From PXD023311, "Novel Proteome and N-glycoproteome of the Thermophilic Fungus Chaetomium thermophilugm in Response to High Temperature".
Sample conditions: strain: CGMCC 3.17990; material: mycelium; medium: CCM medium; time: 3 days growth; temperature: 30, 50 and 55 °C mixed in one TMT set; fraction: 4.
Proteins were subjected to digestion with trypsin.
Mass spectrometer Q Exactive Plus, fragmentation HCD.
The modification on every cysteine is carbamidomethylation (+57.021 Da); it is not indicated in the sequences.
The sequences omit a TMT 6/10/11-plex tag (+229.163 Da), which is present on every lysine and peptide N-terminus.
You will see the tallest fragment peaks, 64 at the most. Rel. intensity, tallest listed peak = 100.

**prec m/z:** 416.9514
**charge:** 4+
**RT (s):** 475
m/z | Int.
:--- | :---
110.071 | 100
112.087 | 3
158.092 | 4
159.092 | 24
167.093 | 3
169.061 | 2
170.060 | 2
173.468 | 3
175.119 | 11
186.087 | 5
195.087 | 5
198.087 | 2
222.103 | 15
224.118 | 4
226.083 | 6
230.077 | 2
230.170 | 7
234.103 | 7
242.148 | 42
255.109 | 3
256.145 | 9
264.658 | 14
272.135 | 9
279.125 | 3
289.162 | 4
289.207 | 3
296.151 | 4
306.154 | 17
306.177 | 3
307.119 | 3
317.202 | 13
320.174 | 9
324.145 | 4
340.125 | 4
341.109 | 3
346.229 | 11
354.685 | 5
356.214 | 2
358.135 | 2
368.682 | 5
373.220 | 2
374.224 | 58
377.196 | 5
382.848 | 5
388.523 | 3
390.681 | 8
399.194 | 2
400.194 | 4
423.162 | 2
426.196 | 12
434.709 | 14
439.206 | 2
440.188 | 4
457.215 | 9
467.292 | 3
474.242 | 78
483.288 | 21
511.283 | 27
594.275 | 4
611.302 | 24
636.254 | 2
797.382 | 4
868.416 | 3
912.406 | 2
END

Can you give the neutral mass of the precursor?
Subtract 1.00728 from the m/z and multiply the result by 4: 1663.776 Da.

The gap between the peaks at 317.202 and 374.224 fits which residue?
It works out to 57.022, which fits glycine (G) (residue mass 57.021).

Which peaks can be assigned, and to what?
175.12 y1, 289.16 y2, 474.24 y4, 611.30 y5, 306.15 y5^2+, 797.38 y6, 399.19 y6^2+, 912.41 y7, 317.20 b1, 374.22 b2, 511.28 b3, 256.15 b3^2+, 320.17 b4^2+, 377.20 b5^2+, 868.42 b6, 434.71 b6^2+, 158.09 y1-NH3, 272.14 y2-NH3, 400.19 y3-NH3, 457.22 y4-NH3, 594.28 y5-NH3, 390.68 y6-NH3^2+, 356.21 b2-H2O, 368.68 b5-NH3^2+, 426.20 b6-NH3^2+, 289.21 a1, 346.23 a2, 483.29 a3, 167.09 int GH-CO, 186.09 int GQ, 195.09 int GH, 230.08 int ND, 296.15 int WH-CO, 324.15 int WH, 358.14 int QND, 110.07 immonium H, 112.09 immonium R-NH3, 159.09 immonium W, 230.17 cleaved tag

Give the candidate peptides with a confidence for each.
SGHQNDWHGQNR (prob. 99%)

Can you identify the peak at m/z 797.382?
At m/z 797.382 the ion is y6, which denotes the last 6 residues (WHGQNR), charge 1+.

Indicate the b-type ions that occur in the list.
b1, b2, b3, b4, b5 and b6.

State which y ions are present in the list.
y1, y2, y4, y5, y6 and y7.

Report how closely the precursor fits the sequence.
m/z calculated: 416.9514. Resulting error: -0.1 ppm.